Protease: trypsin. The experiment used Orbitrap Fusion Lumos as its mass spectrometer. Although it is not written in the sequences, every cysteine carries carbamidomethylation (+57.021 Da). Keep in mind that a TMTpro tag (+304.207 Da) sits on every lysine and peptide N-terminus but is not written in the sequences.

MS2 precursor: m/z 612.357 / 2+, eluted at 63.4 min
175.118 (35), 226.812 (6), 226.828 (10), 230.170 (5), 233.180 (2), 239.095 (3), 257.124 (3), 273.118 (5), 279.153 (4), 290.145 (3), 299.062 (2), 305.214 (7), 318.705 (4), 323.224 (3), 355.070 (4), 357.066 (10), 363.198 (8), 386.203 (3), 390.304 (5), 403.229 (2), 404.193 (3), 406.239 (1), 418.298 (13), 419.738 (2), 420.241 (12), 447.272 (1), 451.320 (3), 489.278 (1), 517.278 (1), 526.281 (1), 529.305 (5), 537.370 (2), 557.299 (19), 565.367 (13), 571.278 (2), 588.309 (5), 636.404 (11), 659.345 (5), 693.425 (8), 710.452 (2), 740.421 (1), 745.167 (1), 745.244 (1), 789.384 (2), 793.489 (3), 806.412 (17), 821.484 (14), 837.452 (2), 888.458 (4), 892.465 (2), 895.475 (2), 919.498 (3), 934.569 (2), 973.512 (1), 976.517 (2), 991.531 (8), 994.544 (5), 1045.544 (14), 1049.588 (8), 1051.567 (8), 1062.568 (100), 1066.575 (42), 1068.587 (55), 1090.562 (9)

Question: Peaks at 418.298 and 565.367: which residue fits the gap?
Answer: The peaks are 147.069 apart, matching phenylalanine (F) with residue mass 147.068.

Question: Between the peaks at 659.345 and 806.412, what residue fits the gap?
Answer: gap=147.067; residue=phenylalanine (F); residue mass=147.068

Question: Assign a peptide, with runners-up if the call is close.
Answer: LFAGQIDR
Chance of being right: 99%

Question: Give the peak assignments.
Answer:
m/z 175.118: y_1
m/z 257.124: int AGQ
m/z 273.118: y_2-NH3
m/z 290.145: y_2
m/z 305.214: intact tag
m/z 386.203: y_3-NH3
m/z 390.304: a_1
m/z 403.229: y_3
m/z 404.193: int FAGQ
m/z 418.298: b_1
m/z 537.370: a_2
m/z 565.367: b_2
m/z 571.278: y_5-NH3
m/z 588.309: y_5
m/z 636.404: b_3
m/z 659.345: y_6
m/z 693.425: b_4
m/z 789.384: y_7-NH3
m/z 793.489: a_5
m/z 806.412: y_7
m/z 821.484: b_5
m/z 934.569: b_6
m/z 1049.588: b_7

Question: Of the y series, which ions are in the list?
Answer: y1, y2, y3, y5, y6 and y7.

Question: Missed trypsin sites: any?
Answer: No.

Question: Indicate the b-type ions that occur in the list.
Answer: b1, b2, b3, b4, b5, b6 and b7.

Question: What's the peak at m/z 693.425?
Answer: m/z 693.425, ion b_4, the first 4 residues (LFAG), charge 1+.